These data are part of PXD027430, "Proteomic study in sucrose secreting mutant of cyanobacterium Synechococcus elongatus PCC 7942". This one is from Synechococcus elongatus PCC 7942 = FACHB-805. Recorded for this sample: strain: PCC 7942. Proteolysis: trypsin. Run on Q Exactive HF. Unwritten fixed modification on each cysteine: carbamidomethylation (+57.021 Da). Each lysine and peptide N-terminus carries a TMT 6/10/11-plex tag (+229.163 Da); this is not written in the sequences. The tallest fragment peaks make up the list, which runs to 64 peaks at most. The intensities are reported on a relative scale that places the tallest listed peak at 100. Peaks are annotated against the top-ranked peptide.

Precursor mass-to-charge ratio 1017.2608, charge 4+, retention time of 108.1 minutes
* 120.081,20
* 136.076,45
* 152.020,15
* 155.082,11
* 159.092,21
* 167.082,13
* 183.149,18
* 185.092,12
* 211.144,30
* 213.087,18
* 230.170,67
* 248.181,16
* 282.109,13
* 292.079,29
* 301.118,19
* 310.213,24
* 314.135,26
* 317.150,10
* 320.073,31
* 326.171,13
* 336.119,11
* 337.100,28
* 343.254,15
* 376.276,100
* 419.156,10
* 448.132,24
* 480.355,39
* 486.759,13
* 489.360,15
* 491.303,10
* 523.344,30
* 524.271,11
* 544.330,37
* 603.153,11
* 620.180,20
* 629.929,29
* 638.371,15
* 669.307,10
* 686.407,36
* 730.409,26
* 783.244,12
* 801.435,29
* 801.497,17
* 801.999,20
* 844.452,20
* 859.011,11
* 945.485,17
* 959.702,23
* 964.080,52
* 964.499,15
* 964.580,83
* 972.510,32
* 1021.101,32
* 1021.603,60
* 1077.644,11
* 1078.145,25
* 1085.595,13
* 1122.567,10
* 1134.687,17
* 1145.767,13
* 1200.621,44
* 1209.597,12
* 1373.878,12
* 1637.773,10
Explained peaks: 376.276 is y1, 523.344 is y2, 686.407 is y3, 801.435 is y4, 964.499 is y5, 1122.567 is y7, 1209.597 is y8, 343.254 is b1, 544.330 is b3, 730.409 is b4, 844.452 is b5, 972.510 is b6, 1085.595 is b7, 1200.621 is b8, 524.271 is y6-H2O++, 310.213 is internal PLV, 314.135 is internal PDT, 326.171 is internal IDP, 120.081 is imm. F, 136.076 is imm. Y, 159.092 is imm. W, 230.170 is tag ion
Possible peptides:
* ISNWNQIDPSFPDTPLVLYGPGTDSGTYDYFK | 90%
PTMs: only the fixed ones; Monoisotopic mass: 4065.0090 Da; Mass error: +1.3 ppm; Bond coverage: 14 of 31; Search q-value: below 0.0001; From protein: Phosphate-binding protein (Synpcc7942_2444, Q31KE5); Species: Synechococcus elongatus; Measured neutral mass: 4065.014 Da